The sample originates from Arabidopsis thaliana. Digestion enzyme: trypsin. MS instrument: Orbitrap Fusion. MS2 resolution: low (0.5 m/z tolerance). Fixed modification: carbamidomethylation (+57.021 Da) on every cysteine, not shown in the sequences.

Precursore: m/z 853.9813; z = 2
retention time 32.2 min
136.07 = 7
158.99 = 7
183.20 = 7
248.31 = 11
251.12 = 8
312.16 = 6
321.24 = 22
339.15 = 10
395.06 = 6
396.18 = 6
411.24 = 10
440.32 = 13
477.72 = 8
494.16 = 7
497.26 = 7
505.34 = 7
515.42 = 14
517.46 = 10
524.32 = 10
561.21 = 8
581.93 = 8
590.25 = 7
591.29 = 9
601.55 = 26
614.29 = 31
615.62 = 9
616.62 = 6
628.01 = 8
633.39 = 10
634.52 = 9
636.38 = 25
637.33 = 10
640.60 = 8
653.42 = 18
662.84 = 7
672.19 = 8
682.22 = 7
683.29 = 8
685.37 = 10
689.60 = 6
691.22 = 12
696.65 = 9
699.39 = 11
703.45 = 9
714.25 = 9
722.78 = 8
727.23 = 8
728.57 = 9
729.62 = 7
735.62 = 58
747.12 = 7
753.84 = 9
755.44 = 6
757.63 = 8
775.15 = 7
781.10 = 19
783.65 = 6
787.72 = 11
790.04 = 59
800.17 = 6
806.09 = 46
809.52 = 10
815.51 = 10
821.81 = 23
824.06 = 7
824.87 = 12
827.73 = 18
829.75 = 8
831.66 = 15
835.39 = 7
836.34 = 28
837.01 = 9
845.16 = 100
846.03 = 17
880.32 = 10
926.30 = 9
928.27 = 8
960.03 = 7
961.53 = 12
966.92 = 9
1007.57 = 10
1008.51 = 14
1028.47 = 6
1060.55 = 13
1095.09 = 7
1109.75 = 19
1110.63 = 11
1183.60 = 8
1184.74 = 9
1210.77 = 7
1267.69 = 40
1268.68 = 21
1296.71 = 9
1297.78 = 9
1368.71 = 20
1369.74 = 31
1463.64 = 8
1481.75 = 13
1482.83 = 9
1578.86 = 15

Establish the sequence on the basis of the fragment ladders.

Precursor at m/z 853.9813 and 2+, hence neutral mass 1705.948 Da.

Series: y; read from: C-terminus; start: water plus a proton (19.018):
y 411.24: +392.22 = an unassigned stretch
y 524.32: +113.08 = L/I
y 653.42: +129.10 = E
y 1008.51: +355.09 = an unassigned stretch
y 1109.75: +101.24 = T
y 1210.77: +101.02 = T
y 1267.69: +56.92 = G
y 1368.71: +101.02 = T
y 1481.75: +113.04 = L/I
y 1578.86: +97.11 = P
MH+ - last y ion: 128.10 = K/Q

Here is the b series, read from the N-terminus and starting from a proton (1.007):
b 339.15: +338.14 = an unassigned stretch
b 440.32: +101.17 = T
b 497.26: +56.94 = G
b 699.39: +202.13 = a gap consistent with A + M, or D + S, or T + T
b 1183.60: +484.21 = an unassigned stretch
b 1296.71: +113.11 = L/I
From the final b ion to the whole peptide (MH+ minus water): 392.23 = an unassigned stretch

The steps fix (K/Q)PLTGTT[gap 355.09]EL[gap 392.22], where a mass stands for residues that they leave open. Leu and Ile weigh the same, so both are written L.

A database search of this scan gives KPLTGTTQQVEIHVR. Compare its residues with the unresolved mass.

Gap 355.09 -> QQV (355.186)
Gap 392.22 -> HVR (392.228)
Calculated mass 1705.948 Da; observed 1705.948 Da.

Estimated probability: 0.99
Annotated peaks:
ion	m/z
y3+	411.24
y4+	524.32
y5+	653.42
y8+	1008.51
y9+	1109.75
y10+	1210.77
y11+	1267.69
y12+	1368.71
y13+	1481.75
y14+	1578.86
y14++	790.04
b3+	339.15
b4+	440.32
b5+	497.26
b7+	699.39
b11+	1183.60
b12+	1296.71
y5-NH3+	636.38
b3-H2O+	321.24
b8-H2O+	809.52
precursor-H2O++	845.16
y5-NH3+ 13C	637.33
y9+ 13C	1110.63
y11+ 13C	1268.68
y13+ 13C	1482.83